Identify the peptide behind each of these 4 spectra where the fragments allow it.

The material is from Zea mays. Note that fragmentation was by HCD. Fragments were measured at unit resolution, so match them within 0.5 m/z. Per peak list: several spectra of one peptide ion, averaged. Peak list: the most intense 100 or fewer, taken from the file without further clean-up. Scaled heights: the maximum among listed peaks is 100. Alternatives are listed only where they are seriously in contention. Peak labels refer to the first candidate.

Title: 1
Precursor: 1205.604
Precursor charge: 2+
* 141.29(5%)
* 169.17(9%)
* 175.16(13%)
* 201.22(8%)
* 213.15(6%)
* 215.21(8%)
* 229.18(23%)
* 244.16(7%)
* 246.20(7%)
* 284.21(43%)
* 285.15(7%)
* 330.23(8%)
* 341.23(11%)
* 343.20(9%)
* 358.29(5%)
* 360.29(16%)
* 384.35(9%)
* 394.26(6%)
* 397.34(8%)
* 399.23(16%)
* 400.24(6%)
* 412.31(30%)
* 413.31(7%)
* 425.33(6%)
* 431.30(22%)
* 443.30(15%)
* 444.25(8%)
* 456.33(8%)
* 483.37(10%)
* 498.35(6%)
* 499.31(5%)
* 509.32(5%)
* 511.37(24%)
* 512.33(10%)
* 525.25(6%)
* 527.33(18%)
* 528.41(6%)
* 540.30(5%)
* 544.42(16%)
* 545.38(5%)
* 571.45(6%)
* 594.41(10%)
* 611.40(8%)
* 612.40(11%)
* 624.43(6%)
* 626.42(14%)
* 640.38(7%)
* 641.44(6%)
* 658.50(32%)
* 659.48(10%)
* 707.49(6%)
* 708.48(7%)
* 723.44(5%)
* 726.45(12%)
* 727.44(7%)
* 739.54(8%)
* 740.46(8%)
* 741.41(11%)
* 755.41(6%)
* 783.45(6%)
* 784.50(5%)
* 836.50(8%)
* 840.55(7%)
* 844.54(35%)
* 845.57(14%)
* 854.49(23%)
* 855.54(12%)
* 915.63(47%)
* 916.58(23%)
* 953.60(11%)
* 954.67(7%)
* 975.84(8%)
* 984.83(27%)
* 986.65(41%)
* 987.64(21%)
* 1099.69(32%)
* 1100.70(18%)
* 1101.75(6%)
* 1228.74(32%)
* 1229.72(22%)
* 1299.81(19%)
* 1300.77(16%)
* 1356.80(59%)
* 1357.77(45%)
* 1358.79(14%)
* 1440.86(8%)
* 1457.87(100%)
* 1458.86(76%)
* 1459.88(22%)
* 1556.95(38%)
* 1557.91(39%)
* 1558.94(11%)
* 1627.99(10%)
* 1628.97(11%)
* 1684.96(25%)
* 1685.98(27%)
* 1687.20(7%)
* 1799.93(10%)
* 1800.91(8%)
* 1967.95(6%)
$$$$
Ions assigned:
175.16,y1
201.22,a2
229.18,b2
246.20,y2
343.20,y3-NH3
360.29,y3
425.33,b4-H2O
431.30,y4
443.30,b4
527.33,y5-NH3
528.41,y5-NH3 M+1
540.30,b5
544.42,y5
545.38,y5 M+1
594.41,b6-NH3
611.40,b6
640.38,y6-H2O
658.50,y6
659.48,y6 M+1
708.48,b7-H2O
726.45,b7
727.44,b7 M+1
755.41,a8
783.45,b8
836.50,b9-H2O
844.54,y7
845.57,y7 M+1
854.49,b9
855.54,b9 M+1
915.63,y8
916.58,y8 M+1
953.60,b10
954.67,b10 M+1
984.83,y20 2+
986.65,y9
987.64,y9 M+1
1099.69,y10
1100.70,y10 M+1
1228.74,y11
1229.72,y11 M+1
1299.81,y12
1300.77,y12 M+1
1356.80,y13
1357.77,y13 M+1
1440.86,y14-NH3
1457.87,y14
1458.86,y14 M+1
1556.95,y15
1557.91,y15 M+1
1627.99,y16
1628.97,y16 M+1
1684.96,y17
1685.98,y17 M+1
1799.93,y18
1800.91,y18 M+1
1967.95,y20
Possible sequences: {"IDVDPADGAVTGAELAAWNLANAR": "very high, 99%"}
PTMs: none | Matched intensity: 72% | Bond coverage: 21 of 23

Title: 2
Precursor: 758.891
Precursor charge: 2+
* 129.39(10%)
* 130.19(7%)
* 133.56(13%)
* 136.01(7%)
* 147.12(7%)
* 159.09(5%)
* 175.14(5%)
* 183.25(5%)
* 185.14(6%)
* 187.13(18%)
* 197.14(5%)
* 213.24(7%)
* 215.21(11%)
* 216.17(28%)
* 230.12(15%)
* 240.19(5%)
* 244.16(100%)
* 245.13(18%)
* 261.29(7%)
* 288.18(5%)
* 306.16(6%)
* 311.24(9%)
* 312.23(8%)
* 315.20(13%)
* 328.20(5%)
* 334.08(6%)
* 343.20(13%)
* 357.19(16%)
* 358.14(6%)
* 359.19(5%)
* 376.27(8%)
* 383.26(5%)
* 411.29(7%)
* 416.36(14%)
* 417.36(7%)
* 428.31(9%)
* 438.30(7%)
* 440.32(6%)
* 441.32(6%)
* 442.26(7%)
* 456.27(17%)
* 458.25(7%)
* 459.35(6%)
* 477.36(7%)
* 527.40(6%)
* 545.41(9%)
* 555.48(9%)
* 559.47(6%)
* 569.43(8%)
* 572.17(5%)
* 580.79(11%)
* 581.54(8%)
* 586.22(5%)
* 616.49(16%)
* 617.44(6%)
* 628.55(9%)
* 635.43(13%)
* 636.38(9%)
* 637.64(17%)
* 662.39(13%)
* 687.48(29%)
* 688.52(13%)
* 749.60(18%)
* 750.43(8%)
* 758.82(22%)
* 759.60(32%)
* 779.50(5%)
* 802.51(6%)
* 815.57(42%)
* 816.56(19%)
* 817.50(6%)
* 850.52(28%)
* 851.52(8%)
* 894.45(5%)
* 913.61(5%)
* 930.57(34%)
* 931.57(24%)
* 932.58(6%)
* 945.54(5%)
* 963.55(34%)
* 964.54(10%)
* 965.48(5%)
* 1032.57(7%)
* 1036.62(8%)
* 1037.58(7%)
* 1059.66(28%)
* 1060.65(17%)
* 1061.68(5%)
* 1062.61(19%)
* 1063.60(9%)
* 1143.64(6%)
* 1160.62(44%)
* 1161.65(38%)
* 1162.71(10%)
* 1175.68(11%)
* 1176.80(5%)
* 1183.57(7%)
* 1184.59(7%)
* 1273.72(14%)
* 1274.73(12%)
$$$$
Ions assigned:
147.12,y1
159.09,immonium W
216.17,a2
244.16,b2
357.19,b3
416.36,y3
440.32,b4-H2O
458.25,b4
527.40,y4-H2O
545.41,y4
569.43,b5-H2O
580.79,y11 2+
616.49,y5
617.44,y5 M+1
628.55,y12-H2O 2+
637.64,y12 2+
687.48,y6
688.52,y6 M+1
815.57,y8
816.56,y8 M+1
913.61,y9-NH3
930.57,y9
931.57,y9 M+1
1059.66,y10
1060.65,y10 M+1
1143.64,y11-NH3
1160.62,y11
1161.65,y11 M+1
1273.72,y12
1274.73,y12 M+1
Possible sequences: {"GWLTEDGAAAELRK": "very high, 99%"}
PTMs: none | Matched intensity: 47% | Bond coverage: 10 of 13

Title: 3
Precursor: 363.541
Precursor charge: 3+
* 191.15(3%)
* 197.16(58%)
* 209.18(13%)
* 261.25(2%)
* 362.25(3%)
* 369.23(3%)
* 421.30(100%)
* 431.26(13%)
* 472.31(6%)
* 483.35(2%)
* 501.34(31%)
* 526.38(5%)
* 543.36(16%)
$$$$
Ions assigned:
421.30,y3
543.36,a5
Possible sequences: {"KDDVIPVFR": "low, 60%"}

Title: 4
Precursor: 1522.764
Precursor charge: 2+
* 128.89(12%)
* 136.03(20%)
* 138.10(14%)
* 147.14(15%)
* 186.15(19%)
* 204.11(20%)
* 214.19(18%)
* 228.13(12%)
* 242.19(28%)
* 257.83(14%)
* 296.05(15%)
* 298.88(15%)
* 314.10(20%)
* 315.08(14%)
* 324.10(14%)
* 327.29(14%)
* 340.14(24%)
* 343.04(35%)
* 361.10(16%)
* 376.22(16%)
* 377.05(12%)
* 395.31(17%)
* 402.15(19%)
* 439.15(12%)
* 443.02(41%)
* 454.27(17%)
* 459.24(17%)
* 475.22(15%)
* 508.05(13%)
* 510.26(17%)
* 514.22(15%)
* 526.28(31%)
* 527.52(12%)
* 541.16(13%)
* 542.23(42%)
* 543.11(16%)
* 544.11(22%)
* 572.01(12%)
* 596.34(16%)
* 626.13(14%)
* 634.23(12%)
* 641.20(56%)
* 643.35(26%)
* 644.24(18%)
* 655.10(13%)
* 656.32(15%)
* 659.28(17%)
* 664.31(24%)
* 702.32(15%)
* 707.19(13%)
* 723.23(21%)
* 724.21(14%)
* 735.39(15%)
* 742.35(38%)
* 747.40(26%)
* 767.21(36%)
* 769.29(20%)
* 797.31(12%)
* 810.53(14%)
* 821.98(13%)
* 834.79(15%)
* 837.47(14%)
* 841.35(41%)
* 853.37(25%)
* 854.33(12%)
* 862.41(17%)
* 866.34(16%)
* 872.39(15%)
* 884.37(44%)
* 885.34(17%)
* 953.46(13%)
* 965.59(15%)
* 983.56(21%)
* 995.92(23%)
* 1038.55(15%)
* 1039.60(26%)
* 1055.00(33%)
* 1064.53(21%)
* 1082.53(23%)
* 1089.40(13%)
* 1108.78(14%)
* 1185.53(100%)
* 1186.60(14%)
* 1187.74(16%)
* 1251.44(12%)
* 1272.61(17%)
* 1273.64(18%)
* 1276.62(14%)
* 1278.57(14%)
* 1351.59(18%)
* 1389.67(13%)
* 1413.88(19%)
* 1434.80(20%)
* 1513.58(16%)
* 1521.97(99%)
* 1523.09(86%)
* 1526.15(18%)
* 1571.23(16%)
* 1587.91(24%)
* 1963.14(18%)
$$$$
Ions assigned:
136.03,immonium Y
147.14,y1
214.19,a2
242.19,b2
343.04,b3
376.22,y3
541.16,b5
634.23,y5
656.32,b6
747.40,y6
767.21,b7-H2O
862.41,y7
866.34,b8-H2O
884.37,b8
885.34,b8 M+1
983.56,b9
1064.53,b10-H2O
1082.53,b10
1185.53,y10
1186.60,y10 M+1
1272.61,y11
1351.59,y24 2+
1513.58,parent-H2O 2+
1587.91,y14
Possible sequences: {"IQTPTDEVVVPYDTLTSPPEDLEETKK": "very high, 99%"}
PTMs: none | Matched intensity: 27% | Bond coverage: 15 of 26